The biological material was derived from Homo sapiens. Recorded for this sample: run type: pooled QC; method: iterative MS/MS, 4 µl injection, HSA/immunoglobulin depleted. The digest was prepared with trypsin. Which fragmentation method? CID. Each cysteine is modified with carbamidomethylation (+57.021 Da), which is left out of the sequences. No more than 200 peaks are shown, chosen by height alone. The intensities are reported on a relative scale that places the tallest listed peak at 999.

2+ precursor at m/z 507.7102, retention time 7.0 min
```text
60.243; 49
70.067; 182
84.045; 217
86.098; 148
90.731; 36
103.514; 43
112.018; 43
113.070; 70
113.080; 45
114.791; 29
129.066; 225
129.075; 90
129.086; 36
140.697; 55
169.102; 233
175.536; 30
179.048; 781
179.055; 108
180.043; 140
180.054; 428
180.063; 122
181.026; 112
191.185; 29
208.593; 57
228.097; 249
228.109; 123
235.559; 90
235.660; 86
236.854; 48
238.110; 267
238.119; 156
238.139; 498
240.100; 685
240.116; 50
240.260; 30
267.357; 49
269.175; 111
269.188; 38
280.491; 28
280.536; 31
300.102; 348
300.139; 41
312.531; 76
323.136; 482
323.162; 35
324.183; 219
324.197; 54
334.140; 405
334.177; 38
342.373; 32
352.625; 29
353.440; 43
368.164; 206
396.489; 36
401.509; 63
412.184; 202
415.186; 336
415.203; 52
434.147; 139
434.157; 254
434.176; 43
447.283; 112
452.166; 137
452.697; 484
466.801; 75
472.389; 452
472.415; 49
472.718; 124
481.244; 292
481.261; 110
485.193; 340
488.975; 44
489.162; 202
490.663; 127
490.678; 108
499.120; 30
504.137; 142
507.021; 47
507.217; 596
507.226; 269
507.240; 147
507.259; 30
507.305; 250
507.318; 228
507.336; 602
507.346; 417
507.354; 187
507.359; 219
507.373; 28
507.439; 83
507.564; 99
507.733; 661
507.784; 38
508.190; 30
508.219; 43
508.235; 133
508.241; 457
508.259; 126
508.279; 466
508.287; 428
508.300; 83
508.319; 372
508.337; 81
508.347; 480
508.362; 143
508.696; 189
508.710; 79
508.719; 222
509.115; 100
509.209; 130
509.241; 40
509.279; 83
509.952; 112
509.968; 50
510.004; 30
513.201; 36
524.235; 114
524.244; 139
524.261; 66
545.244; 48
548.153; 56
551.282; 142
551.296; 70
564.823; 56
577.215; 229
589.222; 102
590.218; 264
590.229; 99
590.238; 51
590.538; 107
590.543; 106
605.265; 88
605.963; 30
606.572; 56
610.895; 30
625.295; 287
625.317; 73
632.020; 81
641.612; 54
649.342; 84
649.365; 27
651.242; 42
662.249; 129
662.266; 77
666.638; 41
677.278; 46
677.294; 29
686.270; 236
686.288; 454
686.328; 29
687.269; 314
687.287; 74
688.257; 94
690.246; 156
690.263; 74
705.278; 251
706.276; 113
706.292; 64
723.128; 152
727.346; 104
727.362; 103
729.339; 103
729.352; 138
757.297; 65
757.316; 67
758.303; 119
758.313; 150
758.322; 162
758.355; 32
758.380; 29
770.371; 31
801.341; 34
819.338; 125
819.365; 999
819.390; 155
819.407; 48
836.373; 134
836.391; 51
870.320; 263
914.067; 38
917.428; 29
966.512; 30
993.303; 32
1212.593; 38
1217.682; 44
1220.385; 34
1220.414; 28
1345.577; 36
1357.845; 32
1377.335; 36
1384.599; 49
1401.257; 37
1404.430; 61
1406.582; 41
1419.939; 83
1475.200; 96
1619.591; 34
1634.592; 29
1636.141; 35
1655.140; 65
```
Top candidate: EQAPHCIC (confident, 99%)
Mass error: -0.0 ppm
Explained intensity: 11%
Backbone bonds with an ion: 5 of 7
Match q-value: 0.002
Source protein: Alpha-2-macroglobulin (A2M, P01023)
Organism: Homo sapiens
Observed mass: 1013.406 Da
Specificity: one end was not made by the enzyme
Assignments: 70.067 = imm. P; 84.045 = imm. E-18; 86.098 = imm. L/I; 179.048 = y1; 240.100 = b2-18; 452.166 = y3; 545.244 = b5-18; 589.222 = y4; 686.270 = y5; 705.278 = b6-18; 706.276 = b6-18 isotope; 757.316 = y6; 819.338 = b7-17; 836.373 = b7